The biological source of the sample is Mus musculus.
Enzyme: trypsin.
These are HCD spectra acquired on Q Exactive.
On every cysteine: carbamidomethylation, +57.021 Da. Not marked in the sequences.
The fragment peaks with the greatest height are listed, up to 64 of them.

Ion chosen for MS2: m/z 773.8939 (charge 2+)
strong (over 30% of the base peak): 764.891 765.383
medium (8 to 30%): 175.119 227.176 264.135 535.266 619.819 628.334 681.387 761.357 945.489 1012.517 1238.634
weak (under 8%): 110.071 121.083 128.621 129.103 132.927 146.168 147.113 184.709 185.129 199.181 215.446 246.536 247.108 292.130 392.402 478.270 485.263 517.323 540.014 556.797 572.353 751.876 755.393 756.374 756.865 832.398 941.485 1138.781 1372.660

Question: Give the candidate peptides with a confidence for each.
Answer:
1) QYPGRLAPETCVR [99%]

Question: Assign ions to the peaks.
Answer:
175.119,y1
535.266,y4
761.357,y6
832.398,y7
945.489,y8
628.334,y11 2+
292.130,b2
1012.517,b9
1372.660,b12
1238.634,y11-NH3
619.819,y11-NH3 2+
264.135,a2
764.891,precursor-H2O 2+
765.383,precursor-NH3 2+
185.129,internal LA

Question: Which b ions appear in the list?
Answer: b2, b9 and b12.

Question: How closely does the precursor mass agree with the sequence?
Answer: The calculated m/z comes out at 773.8934, for an error of +0.7 ppm.

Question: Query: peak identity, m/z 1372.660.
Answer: The ion at m/z 1372.660 is b12, corresponding to the first 12 residues (QYPGRLAPETCV), charge 1+.

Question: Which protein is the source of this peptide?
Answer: Peroxisomal bifunctional enzyme (Ehhadh, Q9DBM2), residues 221 to 233.